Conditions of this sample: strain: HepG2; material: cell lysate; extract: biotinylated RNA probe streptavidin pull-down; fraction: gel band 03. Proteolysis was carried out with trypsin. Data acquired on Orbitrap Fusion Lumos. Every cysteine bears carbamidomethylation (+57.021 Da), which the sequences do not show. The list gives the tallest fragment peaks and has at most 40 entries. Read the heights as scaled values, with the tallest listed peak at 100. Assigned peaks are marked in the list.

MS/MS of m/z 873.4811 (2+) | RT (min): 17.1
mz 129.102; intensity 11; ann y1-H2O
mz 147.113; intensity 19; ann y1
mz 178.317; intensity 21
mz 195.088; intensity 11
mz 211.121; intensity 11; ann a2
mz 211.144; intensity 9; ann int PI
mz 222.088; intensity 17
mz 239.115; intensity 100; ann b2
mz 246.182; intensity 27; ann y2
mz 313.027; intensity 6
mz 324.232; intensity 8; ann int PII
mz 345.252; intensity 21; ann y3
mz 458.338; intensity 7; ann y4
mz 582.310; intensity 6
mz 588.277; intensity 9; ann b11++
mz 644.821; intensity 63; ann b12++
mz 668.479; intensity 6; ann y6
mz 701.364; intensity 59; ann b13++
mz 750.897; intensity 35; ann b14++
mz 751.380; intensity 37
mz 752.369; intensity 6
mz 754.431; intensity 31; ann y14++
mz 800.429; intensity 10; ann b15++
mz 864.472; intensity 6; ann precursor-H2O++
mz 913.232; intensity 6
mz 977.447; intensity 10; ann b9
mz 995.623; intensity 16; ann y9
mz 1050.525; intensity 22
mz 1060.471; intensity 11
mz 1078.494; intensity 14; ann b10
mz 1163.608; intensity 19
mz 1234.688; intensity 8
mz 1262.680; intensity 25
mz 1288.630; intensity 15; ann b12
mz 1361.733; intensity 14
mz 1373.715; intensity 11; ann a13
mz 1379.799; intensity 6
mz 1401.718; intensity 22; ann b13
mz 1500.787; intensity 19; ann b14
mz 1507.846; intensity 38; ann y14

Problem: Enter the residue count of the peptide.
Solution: It has 16 residues.

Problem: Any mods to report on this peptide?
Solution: No modification to report.

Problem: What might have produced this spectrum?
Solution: THPSGRDPETPIIVVK
P(correct): 0.99

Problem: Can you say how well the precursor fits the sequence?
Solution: +0.3 ppm, based on a calculated m/z of 873.4809.

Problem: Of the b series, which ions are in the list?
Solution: b2, b9, b10, b11, b12, b13, b14 and b15.